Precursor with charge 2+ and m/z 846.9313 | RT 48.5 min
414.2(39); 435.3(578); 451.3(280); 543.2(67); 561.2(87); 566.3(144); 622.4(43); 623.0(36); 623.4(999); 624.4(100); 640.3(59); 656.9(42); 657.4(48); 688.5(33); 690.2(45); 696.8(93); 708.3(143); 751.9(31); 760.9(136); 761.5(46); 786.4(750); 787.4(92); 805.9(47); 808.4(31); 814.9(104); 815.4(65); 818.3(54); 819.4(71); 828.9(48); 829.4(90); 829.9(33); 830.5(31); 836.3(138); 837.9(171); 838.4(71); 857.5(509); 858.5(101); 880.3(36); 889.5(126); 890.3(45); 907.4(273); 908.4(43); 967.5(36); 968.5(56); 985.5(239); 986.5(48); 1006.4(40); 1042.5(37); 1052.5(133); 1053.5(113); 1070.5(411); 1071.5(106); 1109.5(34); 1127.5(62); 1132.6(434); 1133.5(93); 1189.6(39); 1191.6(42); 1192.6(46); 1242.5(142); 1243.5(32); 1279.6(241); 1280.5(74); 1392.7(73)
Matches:
- TAQIM[Oxidation]FQAYGDK[TMTpro] | 0.99
Formula: C69[13C]7H118N16[15N]2O23S; Cleavages seen: 10 of 11; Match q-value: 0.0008; From protein: Acetyl-CoA carboxylase 1 (ACACA, Q13085); Location: 1553-1564; Protein's organism: Homo sapiens; Stretches of unproven order: T1-A2
Matched peaks: b4 (414.2) | y1 (451.3) | b5-H2O (543.2) | b5 (561.2) | y2 (566.3) | y3 (623.4) | y3 isotope (624.4) | y8^2 (640.3) | b6-H2O (690.2) | y9^2 (696.8) | b6 (708.3) | y10^2 (760.9) | y4 (786.4) | y4 isotope (787.4) | a7 (808.4) | b7-H2O (818.3) | b7-NH3 (819.4) | b7 (836.3) | p-H2O^2 (837.9) | y5 (857.5) | y5 isotope (858.5) | b8-H2O (889.5) | b8 (907.4) | b8 isotope (908.4) | y6-H2O (967.5) | y6-NH3 (968.5) | y6 (985.5) | y6 isotope (986.5) | a9 (1042.5) | b9-H2O (1052.5) | b9 (1070.5) | b9 isotope (1071.5) | b10-H2O (1109.5) | b10 (1127.5) | y7 (1132.6) | y7 isotope (1133.5) | b11 (1242.5) | b11 isotope (1243.5) | y8 (1279.6) | y8 isotope (1280.5) | y9 (1392.7)

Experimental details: Species sampled: Homo sapiens. Protein digestion was performed with trypsin. Peptides were fragmented with CID. Expect fragment mass errors of up to 0.5 m/z.